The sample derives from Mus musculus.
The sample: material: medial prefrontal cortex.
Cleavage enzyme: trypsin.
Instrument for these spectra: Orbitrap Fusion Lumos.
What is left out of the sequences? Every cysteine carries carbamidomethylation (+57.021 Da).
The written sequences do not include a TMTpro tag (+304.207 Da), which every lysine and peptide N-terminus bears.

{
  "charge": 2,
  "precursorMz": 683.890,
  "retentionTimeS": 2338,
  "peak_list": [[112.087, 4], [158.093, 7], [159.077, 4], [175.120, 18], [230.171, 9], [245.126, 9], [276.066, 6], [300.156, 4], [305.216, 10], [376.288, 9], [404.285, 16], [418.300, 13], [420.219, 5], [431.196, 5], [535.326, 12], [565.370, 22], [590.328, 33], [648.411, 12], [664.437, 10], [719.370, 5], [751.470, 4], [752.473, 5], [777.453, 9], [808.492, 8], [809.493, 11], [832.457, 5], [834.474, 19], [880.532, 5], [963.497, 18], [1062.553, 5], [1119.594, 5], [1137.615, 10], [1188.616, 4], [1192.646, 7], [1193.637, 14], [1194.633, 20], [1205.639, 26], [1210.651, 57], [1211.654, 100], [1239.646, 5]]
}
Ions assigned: 112.087 is immonium R-NH3, 158.093 is y1-NH3, 175.120 is y1, 245.126 is y2-NH3, 300.156 is internal LEG, 305.216 is intact tag, 376.288 is a1, 404.285 is b1, 420.219 is y4, 431.196 is internal MLEG, 535.326 is b2, 590.328 is y6, 648.411 is b3, 719.370 is y7, 777.453 is b4, 832.457 is y8, 834.474 is b5, 963.497 is y9
Best candidate: VMLEGISASR
Assignment confidence: 99%
Mods: only the fixed ones
Monoisotopic mass: 1365.7611 Da
Explained intensity: 36%
Bonds covered: 7 of 9
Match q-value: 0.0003
Protein's organism: Mus musculus
Order taken from the database: S7-S9